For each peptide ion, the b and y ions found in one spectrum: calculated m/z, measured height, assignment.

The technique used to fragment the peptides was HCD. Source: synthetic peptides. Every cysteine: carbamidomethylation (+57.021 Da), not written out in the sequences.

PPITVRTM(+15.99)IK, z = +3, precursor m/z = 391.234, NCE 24
moz=147.1128; height=4; label=y1
moz=432.7522; height=4; label=y7 2+
moz=456.7522; height=5; label=b8 2+
moz=489.2943; height=8; label=y8 2+
moz=513.2943; height=2; label=b9 2+
moz=537.8206; height=100; label=y9 2+
moz=864.4971; height=8; label=y7

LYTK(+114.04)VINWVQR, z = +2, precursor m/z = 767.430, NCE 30
moz=175.1190; height=15; label=y1
moz=277.1547; height=21; label=b2
moz=303.1775; height=21; label=y2
moz=378.2024; height=6; label=b3
moz=402.2459; height=19; label=y3
moz=408.2298; height=1; label=y6 2+
moz=578.8329; height=16; label=y8 2+
moz=588.3253; height=25; label=y4
moz=620.3402; height=25; label=b4
moz=629.3568; height=52; label=y9 2+
moz=702.3682; height=71; label=y5
moz=710.8884; height=18; label=y10 2+
moz=719.4086; height=18; label=b5
moz=815.4523; height=100; label=y6
moz=832.4927; height=7; label=b6
moz=914.5207; height=95; label=y7
moz=946.5356; height=3; label=b7
moz=1132.6150; height=2; label=b8
moz=1156.6586; height=22; label=y8
moz=1231.6833; height=2; label=b9
moz=1257.7062; height=34; label=y9
moz=1359.7419; height=2; label=b10
moz=1420.7695; height=2; label=y10

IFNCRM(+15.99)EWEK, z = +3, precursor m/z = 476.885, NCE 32
moz=147.1128; height=40; label=y1
moz=261.1598; height=7; label=b2
moz=276.1554; height=14; label=y2
moz=447.7105; height=1; label=y6 2+
moz=462.2347; height=12; label=y3
moz=527.7259; height=6; label=y7 2+
moz=535.2333; height=1; label=b4
moz=584.7473; height=60; label=y8 2+
moz=591.2773; height=2; label=y4
moz=658.2816; height=100; label=y9 2+
moz=1054.4445; height=1; label=y7

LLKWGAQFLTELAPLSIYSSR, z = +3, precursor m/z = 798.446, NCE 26
moz=227.1754; height=3; label=b2
moz=349.1830; height=2; label=y3
moz=355.2704; height=2; label=b3
moz=461.7533; height=32; label=y8 2+
moz=472.7713; height=2; label=b8 2+
moz=497.2718; height=5; label=y9 2+
moz=512.2463; height=7; label=y4
moz=529.3133; height=2; label=b9 2+
moz=541.3497; height=1; label=b4
moz=579.8372; height=2; label=b10 2+
moz=625.3304; height=5; label=y5
moz=644.3585; height=8; label=b11 2+
moz=669.4083; height=2; label=b6
moz=700.9005; height=3; label=b12 2+
moz=712.3624; height=16; label=y6
moz=736.4190; height=2; label=b13 2+
moz=797.4669; height=3; label=b7
moz=825.4465; height=5; label=y7
moz=922.4993; height=100; label=y8
moz=944.5353; height=4; label=b8
moz=993.5364; height=24; label=y9
moz=1057.6193; height=4; label=b9
moz=1106.6205; height=8; label=y10
moz=1158.6670; height=2; label=b10
moz=1235.6631; height=3; label=y11
moz=1287.7096; height=5; label=b11
moz=1336.7107; height=4; label=y12
moz=1400.7937; height=1; label=b12
moz=1471.8308; height=5; label=b13

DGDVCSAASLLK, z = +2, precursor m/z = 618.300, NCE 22
moz=147.1128; height=8; label=y1
moz=173.0557; height=4; label=b2
moz=260.1969; height=6; label=y2
moz=288.0826; height=58; label=b3
moz=373.2809; height=3; label=y3
moz=387.1510; height=29; label=b4
moz=425.2286; height=7; label=y8 2+
moz=460.3130; height=11; label=y4
moz=474.7628; height=17; label=y9 2+
moz=531.3501; height=10; label=y5
moz=532.2762; height=4; label=y10 2+
moz=547.1817; height=11; label=b5
moz=560.7870; height=2; label=y11 2+
moz=602.3872; height=11; label=y6
moz=634.2137; height=3; label=b6
moz=689.4192; height=38; label=y7
moz=705.2509; height=2; label=b7
moz=776.2880; height=4; label=b8
moz=849.4499; height=100; label=y8
moz=948.5182; height=16; label=y9
moz=976.4041; height=2; label=b10
moz=1063.5452; height=2; label=y10
moz=1089.4882; height=4; label=b11

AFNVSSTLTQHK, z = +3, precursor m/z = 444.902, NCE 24
moz=147.1128; height=6; label=y1
moz=219.1128; height=37; label=b2
moz=257.1426; height=1; label=y4 2+
moz=284.1717; height=10; label=y2
moz=313.6847; height=2; label=y5 2+
moz=333.1557; height=11; label=b3
moz=364.2085; height=4; label=y6 2+
moz=407.7245; height=9; label=y7 2+
moz=412.2303; height=5; label=y3
moz=432.2242; height=3; label=b4
moz=451.2405; height=47; label=y8 2+
moz=500.7747; height=34; label=y9 2+
moz=513.2780; height=26; label=y4
moz=557.7962; height=100; label=y10 2+
moz=626.3621; height=14; label=y5
moz=631.3304; height=25; label=y11 2+
moz=727.4097; height=7; label=y6
moz=814.4418; height=22; label=y7
moz=901.4738; height=85; label=y8
moz=1000.5422; height=2; label=y9

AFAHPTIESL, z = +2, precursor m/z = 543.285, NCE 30
moz=110.0706; height=12; label=H immonium
moz=132.1019; height=59; label=y1
moz=219.1128; height=7; label=b2
moz=219.1339; height=100; label=y2
moz=313.1583; height=3; label=b6 2+
moz=348.1765; height=3; label=y3
moz=369.7003; height=2; label=b7 2+
moz=427.2088; height=47; label=b4
moz=434.2216; height=4; label=b8 2+
moz=477.7376; height=4; label=b9 2+
moz=524.2616; height=3; label=b5
moz=625.3093; height=18; label=b6
moz=659.3610; height=5; label=y6
moz=738.3933; height=28; label=b7
moz=867.4359; height=72; label=b8
moz=954.4680; height=24; label=b9